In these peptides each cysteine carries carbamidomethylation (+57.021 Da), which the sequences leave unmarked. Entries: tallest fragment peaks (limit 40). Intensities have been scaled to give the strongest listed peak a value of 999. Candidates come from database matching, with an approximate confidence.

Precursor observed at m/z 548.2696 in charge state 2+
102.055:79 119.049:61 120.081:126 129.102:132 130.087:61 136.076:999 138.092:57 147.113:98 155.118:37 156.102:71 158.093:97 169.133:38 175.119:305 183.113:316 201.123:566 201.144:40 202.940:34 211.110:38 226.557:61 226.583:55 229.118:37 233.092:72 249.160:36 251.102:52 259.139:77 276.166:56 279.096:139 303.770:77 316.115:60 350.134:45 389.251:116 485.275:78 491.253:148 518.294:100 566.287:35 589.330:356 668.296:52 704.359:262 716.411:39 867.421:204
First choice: EVYDAELTR [99%]
Chemical formula: C47H74N12O18
Error: +0.2 ppm
Matched intensity: 68%
Bonds covered: 7 of 8
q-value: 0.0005
Identified fragments: 136.076: imm(Y); 201.123: a2; 589.330: y5; 175.119: y1; 704.359: y6; 867.421: y7; 279.096: internal YD; 389.251: y3; 518.294: y4; 158.093: y1-NH3; 102.055: a1; 259.139: y2-NH3; 316.115: internal DAE; 276.166: y2; 251.102: internal YD-CO; 350.134: internal YDA; 211.110: b2-H2O; 229.118: b2

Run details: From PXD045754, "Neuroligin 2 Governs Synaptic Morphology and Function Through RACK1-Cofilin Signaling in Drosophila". Sample source (organism): Drosophila melanogaster. Recorded for this sample: extract: affinity pull-down. The proteins underwent trypsin digestion. The spectra come from Q Exactive, and fragmentation was by HCD.